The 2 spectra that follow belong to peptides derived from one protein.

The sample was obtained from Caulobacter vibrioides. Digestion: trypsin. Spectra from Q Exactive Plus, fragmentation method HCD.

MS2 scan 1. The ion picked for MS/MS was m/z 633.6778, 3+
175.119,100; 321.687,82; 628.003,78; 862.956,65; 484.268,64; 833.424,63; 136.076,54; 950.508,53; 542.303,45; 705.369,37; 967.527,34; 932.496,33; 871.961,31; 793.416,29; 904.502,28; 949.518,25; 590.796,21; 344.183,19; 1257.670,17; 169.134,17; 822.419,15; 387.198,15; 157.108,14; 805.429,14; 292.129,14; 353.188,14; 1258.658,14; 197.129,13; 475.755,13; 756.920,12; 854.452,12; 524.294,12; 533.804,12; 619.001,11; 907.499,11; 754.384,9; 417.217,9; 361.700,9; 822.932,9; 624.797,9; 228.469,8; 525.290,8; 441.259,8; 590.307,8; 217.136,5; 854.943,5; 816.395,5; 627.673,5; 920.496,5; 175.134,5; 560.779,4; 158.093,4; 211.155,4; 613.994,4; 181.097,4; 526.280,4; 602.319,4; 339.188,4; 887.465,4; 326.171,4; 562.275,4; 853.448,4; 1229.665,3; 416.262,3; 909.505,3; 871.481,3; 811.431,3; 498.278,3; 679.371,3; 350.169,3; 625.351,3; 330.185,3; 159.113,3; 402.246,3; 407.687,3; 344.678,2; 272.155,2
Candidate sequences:
- RVGGATYQVPVEVRPDR, almost certain
Explained peaks: 175.119 = y1, 321.687 = y5^2+, 628.003 = p-NH3^3+, 862.956 = b16^2+, 484.268 = y8^2+, 833.424 = b8, 136.076 = imm(Y), 950.508 = y8-NH3, 542.303 = b6, 705.369 = b7, 967.527 = y8, 932.496 = b9, 871.961 = y16^2+, 904.502 = a9, 949.518 = y8-H2O, 344.183 = b7-H2O^2+, 1257.670 = b12, 169.134 = int VP-CO, 822.419 = y15^2+, 387.198 = y3, 157.108 = y1-H2O, 805.429 = a8, 292.129 = int YQ, 353.188 = b7^2+, 197.129 = int VP, 475.755 = y8-NH3^2+, 756.920 = b14^2+, 854.452 = b16-NH3^2+, 524.294 = b6-H2O, 533.804 = y9^2+, 754.384 = y6-NH3, 417.217 = b8^2+, 525.290 = y4-H2O, 441.259 = b5, 816.395 = b8-NH3, 627.673 = p-H2O^3+, 158.093 = y1-NH3, 526.280 = y4-NH3, 326.171 = int PVE, 853.448 = y7-NH3, 1229.665 = a12, 679.371 = y11^2+, 625.351 = y5-NH3, 344.678 = b7-NH3^2+, 272.155 = y4^2+

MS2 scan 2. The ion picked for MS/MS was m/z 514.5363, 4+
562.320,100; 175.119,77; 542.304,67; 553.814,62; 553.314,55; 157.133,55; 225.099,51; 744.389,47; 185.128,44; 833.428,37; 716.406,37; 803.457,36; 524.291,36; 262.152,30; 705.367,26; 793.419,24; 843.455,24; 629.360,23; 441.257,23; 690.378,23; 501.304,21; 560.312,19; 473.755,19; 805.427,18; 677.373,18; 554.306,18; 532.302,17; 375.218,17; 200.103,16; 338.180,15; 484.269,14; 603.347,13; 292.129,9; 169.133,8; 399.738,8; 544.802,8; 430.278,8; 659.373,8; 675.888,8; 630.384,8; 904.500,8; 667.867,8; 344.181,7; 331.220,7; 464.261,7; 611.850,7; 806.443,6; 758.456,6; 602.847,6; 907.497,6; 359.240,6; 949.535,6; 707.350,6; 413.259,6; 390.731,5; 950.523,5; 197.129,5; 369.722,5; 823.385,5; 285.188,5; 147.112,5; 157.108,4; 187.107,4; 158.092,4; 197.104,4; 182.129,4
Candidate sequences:
- RVGGATYQVPVEVRPDRR, almost certain
Explained peaks: 562.320 = y9^2+, 175.119 = y1, 542.304 = b6, 553.814 = y9-H2O^2+ isotope, 553.314 = y9-H2O^2+, 833.428 = b8, 524.291 = b6-H2O, 705.367 = b7, 843.455 = y14^2+, 441.257 = b5, 805.427 = a8, 677.373 = a7, 375.218 = y9^3+, 292.129 = int YQ, 169.133 = int VP-CO, 399.738 = y6^2+, 675.888 = y11^2+, 344.181 = b7-H2O^2+, 331.220 = y2, 464.261 = y7^2+, 611.850 = y10^2+, 602.847 = y10-H2O^2+, 413.259 = a5, 390.731 = y6-H2O^2+, 197.129 = int VP, 157.108 = y1-H2O, 158.092 = y1-NH3

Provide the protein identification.
Small ribosomal subunit protein uS7 (rpsG, B8H415).

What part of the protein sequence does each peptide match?
RVGGATYQVPVEVRPDR (80-96), RVGGATYQVPVEVRPDRR (80-97).

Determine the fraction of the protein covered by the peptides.
Covered residues: 18/157 (11%).